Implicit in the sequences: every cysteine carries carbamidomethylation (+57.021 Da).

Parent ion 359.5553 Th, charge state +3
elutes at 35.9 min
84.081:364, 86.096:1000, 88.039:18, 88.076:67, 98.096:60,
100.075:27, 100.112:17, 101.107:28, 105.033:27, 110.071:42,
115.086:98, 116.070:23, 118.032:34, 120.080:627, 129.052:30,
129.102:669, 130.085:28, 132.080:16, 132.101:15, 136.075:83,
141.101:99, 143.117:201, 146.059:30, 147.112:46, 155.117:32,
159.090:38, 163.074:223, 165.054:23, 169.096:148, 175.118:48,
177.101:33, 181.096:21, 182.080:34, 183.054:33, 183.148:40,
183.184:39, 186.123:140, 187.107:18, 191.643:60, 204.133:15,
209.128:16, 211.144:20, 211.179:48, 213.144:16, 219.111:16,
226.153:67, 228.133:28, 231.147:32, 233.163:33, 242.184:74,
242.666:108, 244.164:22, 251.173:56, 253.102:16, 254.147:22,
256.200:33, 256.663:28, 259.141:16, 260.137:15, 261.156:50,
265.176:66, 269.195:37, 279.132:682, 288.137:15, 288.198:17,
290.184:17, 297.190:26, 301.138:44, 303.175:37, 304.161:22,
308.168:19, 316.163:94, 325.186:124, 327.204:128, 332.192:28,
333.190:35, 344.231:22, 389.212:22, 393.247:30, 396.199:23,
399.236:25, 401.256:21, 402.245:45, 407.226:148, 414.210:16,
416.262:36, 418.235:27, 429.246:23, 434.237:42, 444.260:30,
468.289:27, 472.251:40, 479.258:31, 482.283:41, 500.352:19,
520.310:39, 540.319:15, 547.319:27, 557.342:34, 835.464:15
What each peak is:
84.081  imm K-NH3
86.096  imm L/I
101.107  imm K
120.080  imm F
136.075  imm Y
182.080  y1
242.184  b2
279.132  y2
297.190  internal-KPA
316.163  internal-PAF
327.204  b6-NH3^2
332.192  internal-AFI
393.247  b4-NH3
407.226  y3
418.235  y7^2
429.246  internal-PAFI
444.260  internal-KPAF
482.283  y8^2
520.310  y4
540.319  b5-NH3
557.342  b5
835.464  y7
Best hit: LKPAFIKPY
Match probability: 99%
Chemical formula: C55H85N11O11; Theoretical neutral mass: 1075.6430 Da; Precursor mass error: +1.0 ppm; Intensity explained: 48%; Cleavages seen: 6 of 8; Neutral mass: 1075.644 Da; Termini: one end was not made by the enzyme; Order not fixed by the main ion series: P3-F5

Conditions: Sample conditions: material: liver. Peptides were produced with trypsin as the protease. The method of fragmentation was HCD.